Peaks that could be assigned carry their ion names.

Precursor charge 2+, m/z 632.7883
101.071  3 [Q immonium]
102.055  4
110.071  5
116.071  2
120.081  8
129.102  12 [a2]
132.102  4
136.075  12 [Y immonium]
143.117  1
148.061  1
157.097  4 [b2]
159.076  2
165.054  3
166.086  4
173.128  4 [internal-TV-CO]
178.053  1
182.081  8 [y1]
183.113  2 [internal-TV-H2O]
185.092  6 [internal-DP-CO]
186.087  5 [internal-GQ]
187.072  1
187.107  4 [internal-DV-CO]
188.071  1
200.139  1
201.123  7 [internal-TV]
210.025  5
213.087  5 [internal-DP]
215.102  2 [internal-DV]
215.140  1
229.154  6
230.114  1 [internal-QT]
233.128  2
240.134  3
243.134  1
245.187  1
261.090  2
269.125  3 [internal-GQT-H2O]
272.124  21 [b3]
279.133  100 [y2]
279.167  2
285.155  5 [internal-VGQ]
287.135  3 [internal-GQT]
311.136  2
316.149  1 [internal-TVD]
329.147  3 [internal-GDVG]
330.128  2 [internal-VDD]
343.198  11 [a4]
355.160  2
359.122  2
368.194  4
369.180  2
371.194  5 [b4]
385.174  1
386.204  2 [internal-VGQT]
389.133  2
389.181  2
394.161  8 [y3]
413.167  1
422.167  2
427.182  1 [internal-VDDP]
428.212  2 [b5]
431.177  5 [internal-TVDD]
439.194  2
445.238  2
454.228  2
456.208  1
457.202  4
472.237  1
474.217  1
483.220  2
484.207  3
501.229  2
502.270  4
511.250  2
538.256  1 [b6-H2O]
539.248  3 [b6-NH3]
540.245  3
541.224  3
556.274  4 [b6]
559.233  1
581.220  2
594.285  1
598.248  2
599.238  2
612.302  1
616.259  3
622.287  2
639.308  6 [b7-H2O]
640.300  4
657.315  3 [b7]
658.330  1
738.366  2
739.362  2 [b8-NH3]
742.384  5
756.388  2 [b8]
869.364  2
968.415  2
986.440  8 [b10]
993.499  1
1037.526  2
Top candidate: VGDVGQTVDDPY
Confidence in the match: 0.99
PTMs: none | Calculated mass: 1263.5619 Da | Intensity explained: 65% | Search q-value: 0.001 | Protein match: Cofilin-1 (CFL1, P23528) | Taxon: Homo sapiens | Residues whose order the peaks leave open: V1-G2

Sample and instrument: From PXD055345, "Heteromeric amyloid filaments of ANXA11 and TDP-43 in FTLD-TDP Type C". The sample comes from Homo sapiens. Recorded for this sample: material: prefrontal cortex, sarkosyl-insoluble filament extract; clinical group: FTLD-TDP type C; extract: sarkosyl-insoluble, chymotrypsin digest; fraction: 1. The proteins underwent chymotrypsin digestion. How were the spectra acquired? On Q Exactive Plus, using HCD.